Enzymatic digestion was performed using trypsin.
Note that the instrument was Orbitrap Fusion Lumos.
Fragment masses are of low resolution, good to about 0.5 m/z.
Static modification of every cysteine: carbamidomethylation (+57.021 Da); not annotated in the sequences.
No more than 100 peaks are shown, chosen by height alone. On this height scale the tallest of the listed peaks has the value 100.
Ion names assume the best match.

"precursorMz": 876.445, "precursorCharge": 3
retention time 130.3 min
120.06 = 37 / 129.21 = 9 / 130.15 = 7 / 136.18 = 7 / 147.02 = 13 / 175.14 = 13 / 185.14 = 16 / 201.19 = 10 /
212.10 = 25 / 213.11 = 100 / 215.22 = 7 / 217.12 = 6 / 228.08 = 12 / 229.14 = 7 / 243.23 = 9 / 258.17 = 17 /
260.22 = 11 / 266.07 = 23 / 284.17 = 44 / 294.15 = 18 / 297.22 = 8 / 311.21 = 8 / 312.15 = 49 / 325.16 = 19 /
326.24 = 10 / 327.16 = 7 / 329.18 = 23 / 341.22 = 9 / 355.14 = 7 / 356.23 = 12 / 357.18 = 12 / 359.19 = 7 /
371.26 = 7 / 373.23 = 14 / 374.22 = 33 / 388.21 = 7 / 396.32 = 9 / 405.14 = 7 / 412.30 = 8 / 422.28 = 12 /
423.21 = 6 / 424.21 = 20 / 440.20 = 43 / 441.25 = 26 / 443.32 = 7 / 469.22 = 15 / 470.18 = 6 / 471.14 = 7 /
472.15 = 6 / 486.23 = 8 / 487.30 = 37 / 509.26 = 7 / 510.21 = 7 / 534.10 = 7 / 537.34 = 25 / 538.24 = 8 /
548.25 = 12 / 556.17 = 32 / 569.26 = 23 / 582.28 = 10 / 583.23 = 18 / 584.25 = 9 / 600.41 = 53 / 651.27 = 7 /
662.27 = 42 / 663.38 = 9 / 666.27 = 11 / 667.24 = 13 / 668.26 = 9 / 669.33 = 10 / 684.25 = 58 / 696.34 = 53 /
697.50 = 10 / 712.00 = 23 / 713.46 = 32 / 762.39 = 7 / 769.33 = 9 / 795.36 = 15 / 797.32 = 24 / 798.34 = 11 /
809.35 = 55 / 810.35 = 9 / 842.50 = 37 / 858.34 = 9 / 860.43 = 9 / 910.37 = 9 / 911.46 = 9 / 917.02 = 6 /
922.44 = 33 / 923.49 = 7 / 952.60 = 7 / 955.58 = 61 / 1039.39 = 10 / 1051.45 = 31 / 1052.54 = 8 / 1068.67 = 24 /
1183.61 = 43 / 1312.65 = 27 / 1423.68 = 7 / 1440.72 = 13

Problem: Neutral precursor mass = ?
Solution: The expression (m/z − 1.00728) × 3 evaluates to 2626.313 Da.

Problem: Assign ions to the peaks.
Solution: 175.14 y1, 388.21 y3, 548.25 y4, 662.27 y5, 809.35 y6, 405.14 y6^2, 922.44 y7, 1051.45 y8, 860.43 y14^2, 917.02 y15^2, 469.22 b4, 583.23 b5, 696.34 b6, 795.36 b7, 371.26 y3-NH3, 355.14 b3-NH3, 120.06 imm. F, 470.18 b4 iso1, 584.25 b5 iso1, 663.38 y5 iso1, 697.50 b6 iso1, 810.35 y6 iso1, 923.49 y7 iso1, 1052.54 y8 iso1

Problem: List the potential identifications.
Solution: (-17.03)-QLFPNLVIPDLDDIELFNCNVR, very strong, 99%

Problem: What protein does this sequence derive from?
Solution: Uncharacterized protein (SPN3US_0004, G5DE97), residues 95 to 116.

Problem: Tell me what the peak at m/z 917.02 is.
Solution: m/z 917.02 corresponds to y15^2, i.e. the last 15 residues (IPDLDDIELFNCNVR), charge 2+.